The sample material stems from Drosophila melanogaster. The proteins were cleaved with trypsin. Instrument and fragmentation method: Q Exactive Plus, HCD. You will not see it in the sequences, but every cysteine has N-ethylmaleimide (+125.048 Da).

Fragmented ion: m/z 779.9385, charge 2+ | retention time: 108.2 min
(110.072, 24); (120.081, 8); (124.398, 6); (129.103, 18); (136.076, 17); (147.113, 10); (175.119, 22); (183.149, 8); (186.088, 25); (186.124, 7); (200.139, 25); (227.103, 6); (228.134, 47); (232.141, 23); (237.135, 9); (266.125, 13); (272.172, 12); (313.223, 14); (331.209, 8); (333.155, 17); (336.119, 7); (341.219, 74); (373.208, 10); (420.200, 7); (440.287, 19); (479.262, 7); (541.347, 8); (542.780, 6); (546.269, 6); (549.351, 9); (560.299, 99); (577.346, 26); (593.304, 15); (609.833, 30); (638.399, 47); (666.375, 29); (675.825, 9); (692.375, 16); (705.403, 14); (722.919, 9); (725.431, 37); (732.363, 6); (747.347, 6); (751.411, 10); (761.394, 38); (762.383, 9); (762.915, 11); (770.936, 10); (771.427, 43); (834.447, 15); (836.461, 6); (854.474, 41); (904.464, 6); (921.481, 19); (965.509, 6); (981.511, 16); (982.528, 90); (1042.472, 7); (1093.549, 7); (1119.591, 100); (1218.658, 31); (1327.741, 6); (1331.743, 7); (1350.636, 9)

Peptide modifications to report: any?
No, none.

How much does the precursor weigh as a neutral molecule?
The neutral mass is 1557.862 Da, from (m/z − 1.00728) × 2.

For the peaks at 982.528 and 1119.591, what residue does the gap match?
That is a gap of 137.063, so it matches histidine (H) (residue mass 137.059).

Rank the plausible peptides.
1. NLLVHQESPPLVGR, secure, 99%

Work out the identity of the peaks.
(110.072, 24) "imm. H"; (120.081, 8) "none"; (124.398, 6) "none"; (129.103, 18) "none"; (136.076, 17) "none"; (147.113, 10) "none"; (175.119, 22) "y1"; (183.149, 8) "none"; (186.088, 25) "none"; (186.124, 7) "none"; (200.139, 25) "a2"; (227.103, 6) "none"; (228.134, 47) "b2"; (232.141, 23) "y2"; (237.135, 9) "internal VH"; (266.125, 13) "internal HQ"; (272.172, 12) "none"; (313.223, 14) "a3"; (331.209, 8) "y3"; (333.155, 17) "none"; (336.119, 7) "none"; (341.219, 74) "b3"; (373.208, 10) "none"; (420.200, 7) "none"; (440.287, 19) "b4"; (479.262, 7) "none"; (541.347, 8) "y5"; (542.780, 6) "none"; (546.269, 6) "none"; (549.351, 9) "a5"; (560.299, 99) "y10++"; (577.346, 26) "b5"; (593.304, 15) "none"; (609.833, 30) "y11++"; (638.399, 47) "y6"; (666.375, 29) "y12++"; (675.825, 9) "none"; (692.375, 16) "none"; (705.403, 14) "b6"; (722.919, 9) "y13++"; (725.431, 37) "y7"; (732.363, 6) "none"; (747.347, 6) "none"; (751.411, 10) "none"; (761.394, 38) "none"; (762.383, 9) "none"; (762.915, 11) "none"; (770.936, 10) "p-H2O++"; (771.427, 43) "p-NH3++"; (834.447, 15) "b7"; (836.461, 6) "y8-H2O"; (854.474, 41) "y8"; (904.464, 6) "none"; (921.481, 19) "b8"; (965.509, 6) "y9-NH3"; (981.511, 16) "none"; (982.528, 90) "y9"; (1042.472, 7) "none"; (1093.549, 7) "none"; (1119.591, 100) "y10"; (1218.658, 31) "y11"; (1327.741, 6) "b12"; (1331.743, 7) "y12"; (1350.636, 9) "none"